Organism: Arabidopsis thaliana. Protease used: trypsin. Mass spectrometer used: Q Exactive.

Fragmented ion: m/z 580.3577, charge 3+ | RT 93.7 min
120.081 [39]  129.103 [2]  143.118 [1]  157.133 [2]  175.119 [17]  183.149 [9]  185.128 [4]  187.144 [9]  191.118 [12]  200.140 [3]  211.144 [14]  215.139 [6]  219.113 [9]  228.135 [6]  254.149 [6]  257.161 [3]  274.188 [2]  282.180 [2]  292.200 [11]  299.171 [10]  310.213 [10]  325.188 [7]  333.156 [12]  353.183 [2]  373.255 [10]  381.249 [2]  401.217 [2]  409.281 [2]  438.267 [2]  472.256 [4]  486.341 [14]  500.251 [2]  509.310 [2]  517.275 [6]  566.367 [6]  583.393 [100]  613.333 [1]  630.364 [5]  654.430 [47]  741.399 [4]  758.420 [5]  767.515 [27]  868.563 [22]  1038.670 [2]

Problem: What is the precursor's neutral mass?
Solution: A neutral mass of 1738.051 Da follows from (m/z − 1.00728) × 3.

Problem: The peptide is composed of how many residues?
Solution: It contains 17 residues.

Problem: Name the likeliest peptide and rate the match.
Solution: FANLALAGLTLAPLVVR
ID confidence: 99%

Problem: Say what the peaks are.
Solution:
| m/z | ion |
|---|---|
| 175.119 | y1 |
| 274.188 | y2 |
| 373.255 | y3 |
| 486.341 | y4 |
| 583.393 | y5 |
| 292.200 | y5++ |
| 654.430 | y6 |
| 767.515 | y7 |
| 868.563 | y8 |
| 1038.670 | y10 |
| 219.113 | b2 |
| 333.156 | b3 |
| 517.275 | b5 |
| 630.364 | b6 |
| 758.420 | b8 |
| 257.161 | y2-NH3 |
| 566.367 | y5-NH3 |
| 500.251 | b5-NH3 |
| 613.333 | b6-NH3 |
| 741.399 | b8-NH3 |
| 191.118 | a2 |
| 157.133 | LA-CO internal |
| 183.149 | PL-CO internal |
| 185.128 | LA internal |
| 187.144 | LT-CO internal |
| 200.140 | NL-CO internal |
| 211.144 | PL internal |
| 215.139 | LT internal |
| 228.135 | NL internal |
| 282.180 | LAP internal |
| 299.171 | ANL internal |
| 310.213 | PLV internal |
| 381.249 | APLV internal |
| 409.281 | PLVV internal |
| 120.081 | F immonium |

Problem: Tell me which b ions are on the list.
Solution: b2, b3, b5, b6 and b8.